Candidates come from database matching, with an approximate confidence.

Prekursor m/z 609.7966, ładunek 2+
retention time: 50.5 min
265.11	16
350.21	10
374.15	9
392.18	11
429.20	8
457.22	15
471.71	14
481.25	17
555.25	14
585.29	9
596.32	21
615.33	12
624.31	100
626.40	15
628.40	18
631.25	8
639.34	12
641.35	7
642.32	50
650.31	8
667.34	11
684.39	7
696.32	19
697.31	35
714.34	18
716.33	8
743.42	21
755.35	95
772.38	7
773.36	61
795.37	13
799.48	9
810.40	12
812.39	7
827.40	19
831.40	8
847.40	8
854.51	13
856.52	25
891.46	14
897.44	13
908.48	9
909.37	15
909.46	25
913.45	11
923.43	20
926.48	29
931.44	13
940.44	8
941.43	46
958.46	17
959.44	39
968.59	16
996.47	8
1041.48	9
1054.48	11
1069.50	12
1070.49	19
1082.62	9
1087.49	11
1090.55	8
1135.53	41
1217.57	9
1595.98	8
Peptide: EYVLHMWQI
ID confidence: 99%
Molecular formula: C58H83N13O14S
Mass error: -9.6 ppm
Explained intensity: 53%
Bond coverage: 7 of 8
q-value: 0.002
Organism: Homo sapiens
Observed mass: 1217.579 Da
Order not shown by the fragments: E1-Y2
Assigned peaks:
mz,ion
265.11,a2
392.18,b3
429.20,y3-NH3
481.25,int. VLHM
624.31,b5-H2O
642.32,b5
697.31,y5-NH3
714.34,y5
755.35,b6-H2O
773.36,b6
810.40,y6-NH3
827.40,y6
909.46,y7-NH3
926.48,y7
931.44,a7
941.43,b7-H2O
959.44,b7
1069.50,b8-H2O
1070.49,b8-NH3
1087.49,b8

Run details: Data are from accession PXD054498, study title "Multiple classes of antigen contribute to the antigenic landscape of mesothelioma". Origin (species): Homo sapiens. Conditions of this sample: material: pleural effusion cells; clinical group: epithelioid malignant pleural mesothelioma; extract: HLA class I peptides (W6/32 immunoprecipitation). The samples were not digested with a protease. Data acquired on Bruker Daltonics timsTOF series.